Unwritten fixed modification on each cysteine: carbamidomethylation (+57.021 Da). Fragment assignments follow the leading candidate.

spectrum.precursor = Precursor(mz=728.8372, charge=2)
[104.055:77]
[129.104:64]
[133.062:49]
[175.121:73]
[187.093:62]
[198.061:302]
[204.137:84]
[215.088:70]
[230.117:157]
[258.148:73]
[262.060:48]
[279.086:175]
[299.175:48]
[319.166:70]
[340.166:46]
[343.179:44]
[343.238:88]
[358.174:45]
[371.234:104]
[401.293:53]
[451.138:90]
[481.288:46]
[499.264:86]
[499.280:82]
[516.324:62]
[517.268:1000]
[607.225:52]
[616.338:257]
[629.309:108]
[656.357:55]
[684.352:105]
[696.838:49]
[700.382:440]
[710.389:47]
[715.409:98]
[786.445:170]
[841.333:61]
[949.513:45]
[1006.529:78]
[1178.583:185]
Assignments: 204.137 is y2 | 319.166 is y3 | 517.268 is y5 | 616.338 is y6 | 715.409 is y7 | 786.445 is y8 | 949.513 is y9 | 1006.529 is y10 | 1178.583 is y12 | 279.086 is b2 | 451.138 is b4 | 841.333 is b8 | 129.104 is y1-H2O | 215.088 is b2-CH4SO | 607.225 is b6-CH4SO | 696.838 is precursor-CH4SO^2+ | 104.055 is imm. M
Likeliest peptide: MM[Oxidation]GDGYAVVPTDGK
Probability correct: 70%
Alternative assignments: M[Oxidation]MGDGYAVVPTDGK 30%
The doubt is over which residue is modified.
From protein: PTS glucose transporter subunit IIA (RAK27_01580, A0AAW9JYC2); Location: 51-64; Observed mass: 1455.660 Da

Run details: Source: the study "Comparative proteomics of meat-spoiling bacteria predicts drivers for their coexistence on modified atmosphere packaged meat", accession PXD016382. Sample conditions: material: bacterial cells; medium: meat simulation medium; time: exponential growth phase. Protein digestion was performed with trypsin. Spectra were recorded on Q Exactive HF-X using HCD fragmentation.